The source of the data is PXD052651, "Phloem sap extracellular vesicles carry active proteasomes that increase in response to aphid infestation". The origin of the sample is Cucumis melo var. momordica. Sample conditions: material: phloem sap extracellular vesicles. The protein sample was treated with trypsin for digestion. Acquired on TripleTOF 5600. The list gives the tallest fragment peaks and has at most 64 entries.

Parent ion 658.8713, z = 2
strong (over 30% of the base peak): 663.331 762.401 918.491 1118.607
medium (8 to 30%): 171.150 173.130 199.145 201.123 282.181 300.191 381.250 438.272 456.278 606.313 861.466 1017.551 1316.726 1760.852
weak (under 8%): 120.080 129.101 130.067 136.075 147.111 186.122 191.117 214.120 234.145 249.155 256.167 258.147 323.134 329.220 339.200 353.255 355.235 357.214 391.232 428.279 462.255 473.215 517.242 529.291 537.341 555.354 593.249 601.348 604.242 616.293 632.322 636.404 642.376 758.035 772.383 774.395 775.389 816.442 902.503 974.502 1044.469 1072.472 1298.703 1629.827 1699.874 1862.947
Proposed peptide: VVTVGVVGGSDLSK
Estimated confidence: 0.99
PTMs: none; Formula: C57H101N15O20; Precursor error: -5.1 ppm; Share of listed intensity explained: 78%; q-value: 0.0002; Protein: Phosphomannomutase (E6C27_scaffold17G001050, A0A5A7VCS0); Position in protein: 52-65; Species: Cucumis melo; Measured neutral mass: 1315.728 Da; Order not fixed by the main ion series: G9-S10, D11-L12
Peak identities: 147.111 -> y1 | 234.145 -> y2 | 462.255 -> y4 | 606.313 -> y6 | 663.331 -> y7 | 762.401 -> y8 | 861.466 -> y9 | 918.491 -> y10 | 1017.551 -> y11 | 1118.607 -> y12 | 199.145 -> b2 | 300.191 -> b3 | 456.278 -> b5 | 555.354 -> b6 | 129.101 -> y1-H2O | 329.220 -> y3-H2O | 282.181 -> b3-H2O | 381.250 -> b4-H2O | 438.272 -> b5-H2O | 537.341 -> b6-H2O | 636.404 -> b7-H2O | 171.150 -> a2 | 173.130 -> internal VT-CO | 201.123 -> internal VT | 214.120 -> internal VGG | 256.167 -> internal VGV | 258.147 -> internal TVG | 355.235 -> internal VGVV | 357.214 -> internal VTVG